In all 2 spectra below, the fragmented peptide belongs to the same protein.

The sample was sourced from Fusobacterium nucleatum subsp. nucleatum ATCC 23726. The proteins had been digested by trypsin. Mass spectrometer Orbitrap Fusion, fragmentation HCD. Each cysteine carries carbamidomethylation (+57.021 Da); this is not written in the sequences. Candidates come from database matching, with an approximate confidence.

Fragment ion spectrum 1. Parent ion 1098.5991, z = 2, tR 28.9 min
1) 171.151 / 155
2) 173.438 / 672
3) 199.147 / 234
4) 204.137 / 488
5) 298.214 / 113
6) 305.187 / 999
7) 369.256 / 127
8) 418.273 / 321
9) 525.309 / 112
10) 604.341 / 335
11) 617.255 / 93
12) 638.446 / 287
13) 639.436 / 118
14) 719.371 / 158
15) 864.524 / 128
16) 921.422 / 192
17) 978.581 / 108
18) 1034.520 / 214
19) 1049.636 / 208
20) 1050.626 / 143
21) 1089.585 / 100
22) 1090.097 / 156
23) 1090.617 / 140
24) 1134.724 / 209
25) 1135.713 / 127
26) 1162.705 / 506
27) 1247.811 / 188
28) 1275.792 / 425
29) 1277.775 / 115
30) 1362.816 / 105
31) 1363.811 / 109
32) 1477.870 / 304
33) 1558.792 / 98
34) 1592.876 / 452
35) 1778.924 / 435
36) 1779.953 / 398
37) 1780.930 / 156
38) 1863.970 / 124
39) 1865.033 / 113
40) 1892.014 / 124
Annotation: 171.151 (a2), 199.147 (b2), 204.137 (y2), 298.214 (b3), 305.187 (y3), 369.256 (b4), 418.273 (y4), 525.309 (b10(2+)), 604.341 (y6), 638.446 (b6), 719.371 (y7), 864.524 (b8), 921.422 (y9), 978.581 (b9), 1034.520 (y10), 1049.636 (b10), 1089.585 (precursor-H2O(2+)), 1090.097 (precursor-NH3(2+)), 1162.705 (b11), 1275.792 (b12), 1362.816 (b13), 1363.811 (b13+i), 1477.870 (b14), 1558.792 (y15), 1592.876 (b15), 1778.924 (b17), 1892.014 (b18)
Peptide candidates:
1) VVVAIRPENAILSDDGEITGK, probability 99%

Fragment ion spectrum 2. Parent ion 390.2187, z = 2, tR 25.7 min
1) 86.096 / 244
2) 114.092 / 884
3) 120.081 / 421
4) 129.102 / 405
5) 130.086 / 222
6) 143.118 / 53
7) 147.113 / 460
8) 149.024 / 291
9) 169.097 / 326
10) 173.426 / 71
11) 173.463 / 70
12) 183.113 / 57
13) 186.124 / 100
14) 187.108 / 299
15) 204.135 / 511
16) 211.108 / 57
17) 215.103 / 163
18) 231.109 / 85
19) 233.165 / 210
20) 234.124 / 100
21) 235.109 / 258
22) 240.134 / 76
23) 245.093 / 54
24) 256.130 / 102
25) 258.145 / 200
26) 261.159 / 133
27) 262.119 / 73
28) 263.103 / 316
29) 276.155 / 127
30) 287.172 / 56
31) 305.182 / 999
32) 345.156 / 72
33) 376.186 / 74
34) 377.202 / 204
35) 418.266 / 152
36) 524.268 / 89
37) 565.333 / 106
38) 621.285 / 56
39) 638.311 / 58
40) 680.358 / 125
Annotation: 86.096 (imm(L/I)), 120.081 (imm(F)), 129.102 (y1-H2O), 130.086 (y1-NH3), 147.113 (y1), 186.124 (y2-H2O), 187.108 (a2), 204.135 (y2), 215.103 (b2), 233.165 (int FI-CO), 235.109 (int DF-CO), 261.159 (int FI), 263.103 (int DF), 287.172 (y3-H2O), 305.182 (y3), 376.186 (int DFI), 418.266 (y4), 565.333 (y5), 680.358 (y6)
Peptide candidates:
1) VDFITGK, probability 99%

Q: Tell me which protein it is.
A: ABC transporter, ATP-binding protein (HMPREF0397_0119, D5RA84).

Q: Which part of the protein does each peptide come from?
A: VDFITGK (241-247), VVVAIRPENAILSDDGEITGK (273-293).

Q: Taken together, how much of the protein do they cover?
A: 28 out of 356 residues (8%).